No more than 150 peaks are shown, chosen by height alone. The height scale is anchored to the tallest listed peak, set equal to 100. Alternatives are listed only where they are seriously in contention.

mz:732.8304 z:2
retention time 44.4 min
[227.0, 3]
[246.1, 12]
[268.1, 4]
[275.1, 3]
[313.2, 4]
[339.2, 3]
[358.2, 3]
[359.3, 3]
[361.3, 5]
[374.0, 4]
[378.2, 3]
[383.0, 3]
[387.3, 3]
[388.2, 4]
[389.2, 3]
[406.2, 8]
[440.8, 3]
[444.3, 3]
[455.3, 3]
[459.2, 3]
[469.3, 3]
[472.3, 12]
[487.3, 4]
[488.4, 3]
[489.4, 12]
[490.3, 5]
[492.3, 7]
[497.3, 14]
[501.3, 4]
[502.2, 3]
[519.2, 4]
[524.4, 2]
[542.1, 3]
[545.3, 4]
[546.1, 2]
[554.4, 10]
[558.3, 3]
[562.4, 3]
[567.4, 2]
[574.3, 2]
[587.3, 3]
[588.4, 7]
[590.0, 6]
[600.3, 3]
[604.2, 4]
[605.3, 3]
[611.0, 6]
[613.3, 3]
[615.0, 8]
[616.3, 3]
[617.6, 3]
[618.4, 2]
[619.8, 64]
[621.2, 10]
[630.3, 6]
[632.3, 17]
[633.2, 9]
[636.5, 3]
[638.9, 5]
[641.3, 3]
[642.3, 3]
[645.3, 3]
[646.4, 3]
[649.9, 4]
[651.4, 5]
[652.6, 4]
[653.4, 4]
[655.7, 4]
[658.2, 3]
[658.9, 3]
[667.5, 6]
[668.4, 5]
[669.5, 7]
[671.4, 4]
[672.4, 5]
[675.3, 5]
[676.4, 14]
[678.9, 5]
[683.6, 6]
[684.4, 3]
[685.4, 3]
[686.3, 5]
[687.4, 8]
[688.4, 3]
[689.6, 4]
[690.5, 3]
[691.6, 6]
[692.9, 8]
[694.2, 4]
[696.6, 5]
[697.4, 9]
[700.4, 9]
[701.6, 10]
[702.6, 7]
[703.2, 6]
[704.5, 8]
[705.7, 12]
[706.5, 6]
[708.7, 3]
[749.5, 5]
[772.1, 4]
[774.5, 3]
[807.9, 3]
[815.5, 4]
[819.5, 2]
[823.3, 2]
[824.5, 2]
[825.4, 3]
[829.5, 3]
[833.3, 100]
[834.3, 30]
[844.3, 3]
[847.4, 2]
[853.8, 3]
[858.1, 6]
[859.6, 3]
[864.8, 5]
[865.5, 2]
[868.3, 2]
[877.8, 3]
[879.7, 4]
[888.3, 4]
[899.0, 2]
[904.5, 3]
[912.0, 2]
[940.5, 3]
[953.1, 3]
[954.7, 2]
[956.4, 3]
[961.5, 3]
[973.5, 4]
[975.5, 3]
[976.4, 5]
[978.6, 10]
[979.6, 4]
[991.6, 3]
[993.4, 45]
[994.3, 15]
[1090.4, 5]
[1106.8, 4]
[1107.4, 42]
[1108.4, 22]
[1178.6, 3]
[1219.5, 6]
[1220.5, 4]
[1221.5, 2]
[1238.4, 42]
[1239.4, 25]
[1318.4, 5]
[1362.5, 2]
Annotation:
y2 246.1
b3 358.2
b4-NH3 455.3
b4 472.3
y4 492.3
y8++ 497.3
y9++ 554.4
y10++ 619.8
y5 621.2
b5 632.3
b5 M+1 633.2
y11++ 676.4
y7 833.3
y7 M+1 834.3
b7 844.3
b8 973.5
y8-NH3 976.4
y8 993.4
y8 M+1 994.3
y9-NH3 1090.4
y9 1107.4
y9 M+1 1108.4
b10 1219.5
y10 1238.4
y10 M+1 1239.4
b11 1318.4
Peptide matches: {"IIMNC[+57.0215]PDEMDVK": "98%"}
Precursor error: +0.3 ppm
Matched intensity: 51%
Observed mass: 1463.646 Da

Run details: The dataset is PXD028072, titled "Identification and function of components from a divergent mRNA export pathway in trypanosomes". Sampled organism(s): Trypanosoma cruzi Dm28c. The study looks for protein interactors of the mRNA export factors TcSub2 and TceIF4AIII in Trypanosoma cruzi, to find new parts of the trypanosome mRNA maturation and export machinery. Each bait purification is paired with a wild-type control purification. Sample conditions: strain: Dm28c; treatment: pull-down bait TcSub2. Peptides were generated by digestion with trypsin. MS instrument: LTQ Orbitrap XL ETD. MS2 resolution: low (0.5 m/z tolerance).